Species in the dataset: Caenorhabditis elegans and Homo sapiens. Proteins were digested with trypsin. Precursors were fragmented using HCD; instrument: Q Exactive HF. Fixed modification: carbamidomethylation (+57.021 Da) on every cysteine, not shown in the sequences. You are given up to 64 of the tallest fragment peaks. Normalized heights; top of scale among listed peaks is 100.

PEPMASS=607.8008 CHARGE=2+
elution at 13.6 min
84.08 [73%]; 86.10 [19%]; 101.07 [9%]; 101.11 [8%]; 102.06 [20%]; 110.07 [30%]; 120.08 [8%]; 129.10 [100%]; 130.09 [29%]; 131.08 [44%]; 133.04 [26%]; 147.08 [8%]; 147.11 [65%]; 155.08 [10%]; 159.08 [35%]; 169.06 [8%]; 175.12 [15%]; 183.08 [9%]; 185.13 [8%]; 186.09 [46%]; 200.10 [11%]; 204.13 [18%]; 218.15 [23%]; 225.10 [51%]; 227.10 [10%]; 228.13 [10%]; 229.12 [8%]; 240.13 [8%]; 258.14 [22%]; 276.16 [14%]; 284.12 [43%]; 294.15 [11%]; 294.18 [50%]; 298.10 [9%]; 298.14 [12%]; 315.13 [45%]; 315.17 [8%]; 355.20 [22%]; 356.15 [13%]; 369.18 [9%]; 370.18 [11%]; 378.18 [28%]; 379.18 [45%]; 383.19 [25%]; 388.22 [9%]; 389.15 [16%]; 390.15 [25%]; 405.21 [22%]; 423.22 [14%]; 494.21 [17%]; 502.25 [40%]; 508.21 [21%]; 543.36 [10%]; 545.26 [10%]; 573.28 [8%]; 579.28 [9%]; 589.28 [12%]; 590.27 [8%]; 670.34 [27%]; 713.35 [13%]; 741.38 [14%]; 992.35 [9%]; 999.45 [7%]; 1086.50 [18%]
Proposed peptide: KSEEAPAPEEK, probability 0.99
Precursor error: +3.6 ppm
Intensity explained: 33%
Backbone bonds with an ion: 6 of 10
Measured neutral mass: 1213.587 Da
Residues the ladder does not order: S2-E4, P6-A7, P8-E9
Interpreted peaks: 147.11 [y1] | 276.16 [y2] | 502.25 [y4] | 670.34 [y6] | 741.38 [y7] | 1086.50 [y10] | 545.26 [b5] | 713.35 [b7] | 129.10 [y1-H2O] | 130.09 [y1-NH3] | 258.14 [y2-H2O] | 101.11 [a1] | 84.08 [immonium K-NH3] | 102.06 [immonium E]